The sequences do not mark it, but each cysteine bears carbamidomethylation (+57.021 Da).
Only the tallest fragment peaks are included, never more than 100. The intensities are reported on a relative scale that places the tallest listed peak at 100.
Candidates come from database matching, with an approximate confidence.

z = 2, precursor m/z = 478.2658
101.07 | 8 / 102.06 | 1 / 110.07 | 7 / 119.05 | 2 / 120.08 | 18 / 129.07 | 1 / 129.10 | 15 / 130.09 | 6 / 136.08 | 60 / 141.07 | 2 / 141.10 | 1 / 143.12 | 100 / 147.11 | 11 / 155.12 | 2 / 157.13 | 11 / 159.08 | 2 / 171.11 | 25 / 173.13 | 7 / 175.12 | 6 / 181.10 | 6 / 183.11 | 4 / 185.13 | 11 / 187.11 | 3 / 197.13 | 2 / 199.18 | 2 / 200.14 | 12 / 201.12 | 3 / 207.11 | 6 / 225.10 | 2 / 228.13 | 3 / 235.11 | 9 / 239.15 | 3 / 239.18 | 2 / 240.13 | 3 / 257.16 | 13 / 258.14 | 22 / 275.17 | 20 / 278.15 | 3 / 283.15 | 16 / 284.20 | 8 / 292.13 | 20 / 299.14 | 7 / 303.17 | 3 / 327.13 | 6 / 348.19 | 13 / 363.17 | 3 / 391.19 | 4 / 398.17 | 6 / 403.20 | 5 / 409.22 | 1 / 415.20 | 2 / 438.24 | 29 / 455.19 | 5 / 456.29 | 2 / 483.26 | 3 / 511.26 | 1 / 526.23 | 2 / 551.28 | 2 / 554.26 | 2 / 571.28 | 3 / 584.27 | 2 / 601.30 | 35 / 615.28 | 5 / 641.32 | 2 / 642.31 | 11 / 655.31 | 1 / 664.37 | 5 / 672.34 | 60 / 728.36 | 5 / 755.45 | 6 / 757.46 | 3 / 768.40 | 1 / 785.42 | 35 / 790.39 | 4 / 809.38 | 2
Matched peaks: y1 +K at 147.11 | y2 +Q at 275.17 | y3 +Y at 438.24 | y4 +Y at 601.30 | y5 +A at 672.34 | y6 +I at 785.42 | b2 +GI at 171.11 | b3 +I at 284.20 | y1-H2O at 129.10 | y1-NH3 at 130.09 | y2-H2O at 257.16 | y2-NH3 at 258.14 | y4-NH3 at 584.27 | y5-NH3 at 655.31 | y6-NH3 at 768.40 | a2 at 143.12 | internal IA-CO at 157.13 | internal IA at 185.13 | internal AY-CO at 207.11 | internal AY at 235.11 | internal YQ at 292.13 | internal YY-CO at 299.14 | internal YY at 327.13 | internal IAY at 348.19 | internal AYY at 398.17 | internal YYQ at 455.19 | internal IAYY at 511.26 | internal AYYQ at 526.23 | Imm-Q at 101.07 | Imm-Y at 136.08
Putative peptide: GIIAYYQK
Probability correct: 0.99
Modified residues: none | Formula: C46H70N10O12 | Calculated mass: 954.5175 Da | Matched intensity: 75% | Protein match: 40S ribosomal protein S16, putative (Tb07.29K4.50, Q57VV0) | Position in protein: 94-101 | Taxon: Trypanosoma brucei

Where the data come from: The sample comes from Trypanosoma brucei. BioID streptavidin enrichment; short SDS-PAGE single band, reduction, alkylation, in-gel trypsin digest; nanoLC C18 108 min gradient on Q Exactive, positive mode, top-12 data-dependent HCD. Conditions of this sample: material: cells; time: bloodstream form. Protein cleavage by trypsin. Recorded on Q Exactive. Peaks come from MaxQuant's processed lists, in which most multiply charged fragments are given as 1+.